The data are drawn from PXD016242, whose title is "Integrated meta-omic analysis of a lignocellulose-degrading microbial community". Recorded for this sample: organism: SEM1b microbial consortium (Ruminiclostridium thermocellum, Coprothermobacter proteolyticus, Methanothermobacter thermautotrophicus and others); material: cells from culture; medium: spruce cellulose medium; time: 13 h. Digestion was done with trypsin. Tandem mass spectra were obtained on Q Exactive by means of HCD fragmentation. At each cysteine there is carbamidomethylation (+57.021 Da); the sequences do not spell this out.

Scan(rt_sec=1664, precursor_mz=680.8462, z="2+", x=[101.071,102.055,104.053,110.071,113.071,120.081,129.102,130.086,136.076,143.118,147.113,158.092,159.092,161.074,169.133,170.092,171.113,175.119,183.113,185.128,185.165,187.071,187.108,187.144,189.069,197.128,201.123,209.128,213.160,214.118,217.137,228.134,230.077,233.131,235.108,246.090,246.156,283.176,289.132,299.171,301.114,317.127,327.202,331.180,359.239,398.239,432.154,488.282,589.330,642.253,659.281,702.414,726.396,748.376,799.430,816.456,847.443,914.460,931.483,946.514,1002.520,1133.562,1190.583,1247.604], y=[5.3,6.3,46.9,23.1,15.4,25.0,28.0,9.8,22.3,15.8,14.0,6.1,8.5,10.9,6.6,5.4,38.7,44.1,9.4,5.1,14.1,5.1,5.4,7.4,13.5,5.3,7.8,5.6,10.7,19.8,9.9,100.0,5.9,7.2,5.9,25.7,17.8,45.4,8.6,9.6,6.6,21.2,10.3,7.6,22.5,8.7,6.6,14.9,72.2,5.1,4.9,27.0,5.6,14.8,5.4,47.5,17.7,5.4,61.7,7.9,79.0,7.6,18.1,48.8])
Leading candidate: IGGMADNITELAR [very strong]
PTMs: none | Calculated monoisotopic mass: 1359.6816 Da | Backbone bonds with an ion: 12 of 12 | Protein match: Coenzyme F420 hydrogenase subunit alpha (frhA, P19496) | Residues: 156-168 | Species: Methanothermobacter thermautotrophicus | Measured neutral mass: 1359.678 Da | Order taken from the database: none
Peak assignments: 102.055 imm(E), 104.053 imm(M), 143.118 a2, 158.092 y1-NH3, 161.074 internal GM-CO, 171.113 b2, 175.119 y1, 185.128 internal LA, 187.071 internal AD, 189.069 internal GM, 228.134 b3, 230.077 internal DN, 246.090 internal GGM, 246.156 y2, 301.114 internal ADN, 317.127 internal GGMA, 359.239 y3, 432.154 internal MADN, 488.282 y4, 589.330 y5, 642.253 b7-NH3, 659.281 b7, 702.414 y6, 799.430 y7-NH3, 816.456 y7, 914.460 y8-NH3, 931.483 y8, 1002.520 y9, 1133.562 y10, 1190.583 y11, 1247.604 y12